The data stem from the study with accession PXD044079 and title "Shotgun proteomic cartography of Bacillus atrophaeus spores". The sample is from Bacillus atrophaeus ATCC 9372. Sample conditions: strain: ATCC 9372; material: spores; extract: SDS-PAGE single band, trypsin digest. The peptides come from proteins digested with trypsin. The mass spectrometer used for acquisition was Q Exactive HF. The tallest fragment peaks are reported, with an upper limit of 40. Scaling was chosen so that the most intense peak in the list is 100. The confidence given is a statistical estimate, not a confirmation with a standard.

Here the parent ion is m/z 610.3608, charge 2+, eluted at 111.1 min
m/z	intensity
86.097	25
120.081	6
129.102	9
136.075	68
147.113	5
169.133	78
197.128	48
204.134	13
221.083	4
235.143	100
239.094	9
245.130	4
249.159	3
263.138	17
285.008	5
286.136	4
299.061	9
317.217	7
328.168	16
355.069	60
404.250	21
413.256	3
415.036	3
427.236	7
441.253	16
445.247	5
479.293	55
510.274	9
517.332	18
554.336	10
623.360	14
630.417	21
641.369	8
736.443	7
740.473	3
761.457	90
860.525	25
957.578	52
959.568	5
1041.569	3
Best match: YVPVMLLSIGK
How sure: high
Alternatives: none
PTMs: none | Molecular formula: C58H98N12O14S | Cleavages seen: 9 of 10 | Source protein: Dehydrogenase (BATR1942_00615, A0ABM5LTB2) | Neutral mass: 1218.707 Da | Stretches of unproven order: Y1-V2
Fragment annotation:
ion	m/z
imm L/I	86.097
y1-H2O+	129.102
imm Y	136.075
y1+	147.113
internal VP-CO	169.133
internal VP	197.128
y2+	204.134
a2+	235.143
b2-H2O+	245.130
b2+	263.138
y3+	317.217
internal PVM	328.168
y4+	404.250
internal VPVM	427.236
b4-H2O+	441.253
internal MLLS	445.247
y9++	479.293
y5+	517.332
internal PVMLL	554.336
y6+	630.417
internal PVMLLS	641.369
y7+	761.457
y8+	860.525
y9+	957.578